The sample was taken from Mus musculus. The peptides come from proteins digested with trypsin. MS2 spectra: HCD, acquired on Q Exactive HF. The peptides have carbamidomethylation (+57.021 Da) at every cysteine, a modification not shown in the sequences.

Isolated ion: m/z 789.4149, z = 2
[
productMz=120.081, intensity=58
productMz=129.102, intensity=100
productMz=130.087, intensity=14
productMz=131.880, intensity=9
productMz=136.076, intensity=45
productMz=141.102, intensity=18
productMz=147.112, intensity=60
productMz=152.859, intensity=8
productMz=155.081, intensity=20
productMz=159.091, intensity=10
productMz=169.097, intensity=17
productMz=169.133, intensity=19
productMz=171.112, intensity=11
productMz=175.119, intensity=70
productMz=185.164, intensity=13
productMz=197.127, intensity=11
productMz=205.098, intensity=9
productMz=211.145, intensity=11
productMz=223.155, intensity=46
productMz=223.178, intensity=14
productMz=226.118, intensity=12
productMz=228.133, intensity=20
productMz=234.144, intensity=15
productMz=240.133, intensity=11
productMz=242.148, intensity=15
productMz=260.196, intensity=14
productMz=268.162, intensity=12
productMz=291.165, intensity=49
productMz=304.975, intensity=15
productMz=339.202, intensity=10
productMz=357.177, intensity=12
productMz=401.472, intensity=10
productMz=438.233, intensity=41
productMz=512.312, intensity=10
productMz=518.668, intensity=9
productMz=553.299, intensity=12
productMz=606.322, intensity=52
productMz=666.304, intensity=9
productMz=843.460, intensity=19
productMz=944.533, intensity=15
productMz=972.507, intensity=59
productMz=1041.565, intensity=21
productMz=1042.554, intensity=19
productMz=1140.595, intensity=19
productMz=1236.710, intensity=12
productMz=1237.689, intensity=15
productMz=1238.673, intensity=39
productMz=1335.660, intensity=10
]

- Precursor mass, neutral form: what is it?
  1576.815 Da; that is (m/z − 1.00728) times 2.

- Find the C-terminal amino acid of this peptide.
  K, lysine.

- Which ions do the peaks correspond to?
  - y1, 147.112
- y2, 234.144
- y3, 291.165
- y4, 438.233
- y6, 606.322
- b4, 512.312
- b7, 843.460
- b8, 972.507
- b10, 1140.595
- y1-H2O, 129.102
- y1-NH3, 130.087
- immonium F, 120.081
- immonium Y, 136.076

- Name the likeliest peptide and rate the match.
  RIELPYAEPAFGSK
Reliability: 99%
Alternatives: none found

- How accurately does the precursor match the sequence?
  Theory gives m/z 789.4197; the error is then -6.1 ppm.

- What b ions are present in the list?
  b4, b7, b8 and b10.

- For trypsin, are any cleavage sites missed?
  Number missed: 1, directly after R1.